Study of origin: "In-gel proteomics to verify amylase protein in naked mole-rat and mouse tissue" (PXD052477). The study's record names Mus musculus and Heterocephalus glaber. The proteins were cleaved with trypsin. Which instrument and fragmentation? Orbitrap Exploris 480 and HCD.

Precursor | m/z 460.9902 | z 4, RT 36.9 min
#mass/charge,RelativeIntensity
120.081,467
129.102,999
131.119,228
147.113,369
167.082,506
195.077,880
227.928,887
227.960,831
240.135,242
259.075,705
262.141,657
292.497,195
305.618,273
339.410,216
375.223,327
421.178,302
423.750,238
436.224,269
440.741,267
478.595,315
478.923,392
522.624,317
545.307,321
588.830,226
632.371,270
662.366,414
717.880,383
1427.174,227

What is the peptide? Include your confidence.
EM(+15.99)IQFSKDTLEKIDK (prob. 99%)

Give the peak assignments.
120.081 [imm(F)]; 129.102 [y1-H2O]; 147.113 [y1]; 259.075 [b2-H2O]; 262.141 [y2]; 375.223 [y3]; 423.750 [y7^2]; 545.307 [y9^2]; 588.830 [y10^2]; 632.371 [y5]; 662.366 [y11^2]; 717.880 [y12-NH3^2]

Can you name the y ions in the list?
y1, y2, y3, y5, y7, y9, y10 and y11.

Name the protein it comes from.
Histone-lysine N-methyltransferase Smyd1 (Smyd1, P97443, Mus musculus), residues 304 to 318; the same sequence is also encoded elsewhere (other genes: 2).

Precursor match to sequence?
Calculated m/z 460.9895 implies an error of +1.6 ppm.

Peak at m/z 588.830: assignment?
The ion y10^2 gives the peak at m/z 588.830; it corresponds to the last 10 residues (SKDTLEKIDK), charge 2+.